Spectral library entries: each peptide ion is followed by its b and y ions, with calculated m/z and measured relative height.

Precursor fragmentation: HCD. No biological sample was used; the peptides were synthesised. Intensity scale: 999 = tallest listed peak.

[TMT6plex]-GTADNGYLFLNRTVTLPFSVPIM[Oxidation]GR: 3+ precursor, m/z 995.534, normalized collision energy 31
574.303 (rel. 999) (b4), 776.409 (rel. 333) (b12^2), 983.533 (rel. 666) (b16^2), 1019.534 (rel. 333) (y9), 1149.127 (rel. 666) (y20^2), 1198.644 (rel. 999) (b20^2), 1206.149 (rel. 666) (y21^2)

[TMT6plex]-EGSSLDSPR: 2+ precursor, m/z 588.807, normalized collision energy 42
175.119 (rel. 410) (y1), 272.172 (rel. 210) (y2), 359.204 (rel. 999) (y3), 416.234 (rel. 70) (b2), 474.231 (rel. 30) (y4), 503.266 (rel. 100) (b3), 587.315 (rel. 30) (y5), 590.298 (rel. 270) (b4)
703.382 (rel. 150) (b5), 818.400 (rel. 829) (y8), 905.441 (rel. 130) (b7)

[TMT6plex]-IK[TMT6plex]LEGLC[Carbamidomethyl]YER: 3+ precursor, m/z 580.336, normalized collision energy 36
175.119 (rel. 989) (y1), 304.162 (rel. 40) (y2), 343.254 (rel. 200) (b1), 350.760 (rel. 250) (b2^2), 407.302 (rel. 190) (b3^2), 467.225 (rel. 70) (y3), 471.823 (rel. 480) (b4^2), 500.334 (rel. 400) (b5^2)
556.876 (rel. 629) (b6^2), 627.255 (rel. 140) (y4), 636.891 (rel. 999) (b7^2), 698.876 (rel. 529) (y9^2), 700.512 (rel. 20) (b2), 718.423 (rel. 290) (b8^2), 740.340 (rel. 50) (y5), 782.944 (rel. 759) (b9^2)
797.361 (rel. 539) (y6), 926.404 (rel. 220) (y7), 942.639 (rel. 20) (b4), 999.660 (rel. 30) (b5), 1039.488 (rel. 240) (y8), 1112.744 (rel. 40) (b6), 1272.775 (rel. 30) (b7)

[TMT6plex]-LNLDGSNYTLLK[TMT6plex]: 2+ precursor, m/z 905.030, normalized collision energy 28
343.254 (rel. 400) (b1), 376.276 (rel. 729) (y1), 457.297 (rel. 220) (b2), 489.360 (rel. 310) (y2), 570.381 (rel. 220) (b3), 602.444 (rel. 160) (y3), 685.408 (rel. 999) (b4), 703.492 (rel. 150) (y4)
733.906 (rel. 10) (y11^2), 742.430 (rel. 70) (b5), 829.462 (rel. 70) (b6), 866.555 (rel. 90) (y5), 943.505 (rel. 70) (b7), 980.598 (rel. 50) (y6), 1067.630 (rel. 30) (y7), 1106.568 (rel. 70) (b8)
1124.651 (rel. 460) (y8), 1207.616 (rel. 60) (b9), 1320.700 (rel. 70) (b10), 1352.762 (rel. 30) (y10), 1433.784 (rel. 100) (b11), 1466.805 (rel. 90) (y11)

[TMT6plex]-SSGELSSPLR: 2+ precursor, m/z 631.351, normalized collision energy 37
175.119 (rel. 999) (y1), 288.203 (rel. 30) (y2), 317.202 (rel. 250) (b1), 385.256 (rel. 200) (y3), 404.234 (rel. 110) (b2), 461.256 (rel. 90) (b3), 472.288 (rel. 110) (y4), 559.320 (rel. 110) (y5)
590.298 (rel. 729) (b4), 672.404 (rel. 350) (y6), 703.382 (rel. 380) (b5), 790.414 (rel. 420) (b6), 801.446 (rel. 40) (y7), 858.468 (rel. 150) (y8), 877.446 (rel. 519) (b7), 945.500 (rel. 250) (y9)
974.499 (rel. 20) (b8), 1087.583 (rel. 210) (b9)

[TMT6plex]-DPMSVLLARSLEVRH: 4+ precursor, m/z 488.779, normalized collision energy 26
156.077 (rel. 20) (y1), 206.127 (rel. 10) (y3^2), 345.197 (rel. 90) (b1), 360.881 (rel. 30) (y9^3), 398.575 (rel. 140) (y10^3), 411.246 (rel. 50) (y3), 431.598 (rel. 30) (y11^3), 442.250 (rel. 250) (b2)
448.757 (rel. 20) (y7^2), 460.609 (rel. 20) (y12^3), 484.275 (rel. 390) (y8^2), 540.289 (rel. 20) (y4), 540.817 (rel. 869) (y9^2), 573.290 (rel. 160) (b3), 597.359 (rel. 999) (y10^2), 646.893 (rel. 180) (y11^2)
660.322 (rel. 260) (b4), 690.410 (rel. 350) (y12^2), 759.391 (rel. 190) (b5), 872.475 (rel. 30) (b6)

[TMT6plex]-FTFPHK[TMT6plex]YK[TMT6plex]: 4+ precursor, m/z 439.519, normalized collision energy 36
345.223 (rel. 200) (y4^3), 376.276 (rel. 290) (y1), 377.239 (rel. 310) (b1), 377.574 (rel. 110) (y5^3), 406.246 (rel. 50) (b6^3), 430.237 (rel. 70) (b5^2), 448.802 (rel. 999) (y3^2), 460.280 (rel. 160) (y7^3)
478.286 (rel. 939) (b2), 517.332 (rel. 819) (y4^2), 539.339 (rel. 569) (y2), 565.858 (rel. 589) (y5^2), 608.866 (rel. 20) (b6^2), 625.355 (rel. 959) (b3), 639.392 (rel. 30) (y6^2), 689.916 (rel. 30) (y7^2)
722.407 (rel. 70) (b4), 859.466 (rel. 20) (b5), 896.597 (rel. 30) (y3)

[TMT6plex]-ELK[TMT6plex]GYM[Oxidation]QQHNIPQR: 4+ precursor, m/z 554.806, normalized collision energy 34
175.119 (rel. 320) (y1), 359.213 (rel. 40) (b1), 382.712 (rel. 360) (y6^2), 400.230 (rel. 999) (y3), 415.281 (rel. 120) (b3^2), 443.792 (rel. 240) (b4^2), 513.314 (rel. 400) (y4), 525.323 (rel. 679) (b5^2)
530.622 (rel. 240) (b9^3), 568.636 (rel. 719) (b10^3), 598.841 (rel. 360) (b6^2), 606.331 (rel. 200) (b11^3), 627.357 (rel. 879) (y5), 662.870 (rel. 280) (b7^2), 726.900 (rel. 280) (b8^2), 764.416 (rel. 360) (y6)
892.475 (rel. 40) (y7)

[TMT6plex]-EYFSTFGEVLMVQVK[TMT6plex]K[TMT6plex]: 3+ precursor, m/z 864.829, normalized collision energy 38
359.213 (rel. 999) (b1), 367.270 (rel. 120) (y2^2), 376.276 (rel. 999) (y1), 416.805 (rel. 130) (y3^2), 480.834 (rel. 410) (y4^2), 522.276 (rel. 749) (b2), 530.368 (rel. 549) (y5^2), 595.888 (rel. 480) (y6^2)
652.430 (rel. 380) (y7^2), 669.345 (rel. 639) (b3), 701.965 (rel. 240) (y8^2), 733.534 (rel. 849) (y2), 756.377 (rel. 470) (b4), 766.486 (rel. 70) (y9^2), 794.997 (rel. 180) (y10^2), 832.602 (rel. 529) (y3)
857.424 (rel. 719) (b5), 868.531 (rel. 130) (y11^2), 919.055 (rel. 80) (y12^2), 960.661 (rel. 719) (y4), 962.571 (rel. 140) (y13^2), 1004.493 (rel. 410) (b6), 1036.105 (rel. 80) (y14^2), 1059.729 (rel. 589) (y5)
1061.514 (rel. 300) (b7), 1117.637 (rel. 120) (y15^2), 1190.770 (rel. 280) (y6), 1289.625 (rel. 350) (b9), 1303.854 (rel. 210) (y7), 1533.750 (rel. 100) (b11)

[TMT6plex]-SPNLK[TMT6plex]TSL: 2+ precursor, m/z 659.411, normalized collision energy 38
317.202 (rel. 999) (b1), 414.255 (rel. 10) (b2), 499.824 (rel. 320) (b5^2), 501.313 (rel. 90) (y7^2), 528.298 (rel. 100) (b3), 550.347 (rel. 220) (b6^2), 593.863 (rel. 200) (b7^2), 641.382 (rel. 150) (b4)
677.440 (rel. 210) (y4), 790.524 (rel. 70) (y5), 904.567 (rel. 60) (y6), 1001.619 (rel. 569) (y7)

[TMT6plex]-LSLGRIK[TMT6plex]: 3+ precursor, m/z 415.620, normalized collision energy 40
323.234 (rel. 10) (y3^2), 343.254 (rel. 430) (b1), 351.745 (rel. 30) (y4^2), 376.276 (rel. 999) (y1), 378.750 (rel. 200) (b5^2), 408.287 (rel. 40) (y5^2), 430.286 (rel. 829) (b2), 435.292 (rel. 10) (b6^2)
451.803 (rel. 170) (y6^2), 489.360 (rel. 519) (y2), 543.370 (rel. 260) (b3), 600.392 (rel. 240) (b4), 702.482 (rel. 20) (y4), 815.566 (rel. 20) (y5), 902.598 (rel. 60) (y6)

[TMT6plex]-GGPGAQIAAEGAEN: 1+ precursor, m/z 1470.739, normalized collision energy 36
287.192 (rel. 100) (b1), 344.213 (rel. 200) (b2), 441.266 (rel. 30) (b3), 498.287 (rel. 180) (b4), 569.324 (rel. 390) (b5), 697.383 (rel. 999) (b6), 810.467 (rel. 430) (b7), 881.504 (rel. 380) (b8)
952.541 (rel. 170) (b9), 1081.584 (rel. 100) (b10), 1138.605 (rel. 70) (b11), 1209.642 (rel. 30) (b12), 1338.685 (rel. 20) (b13)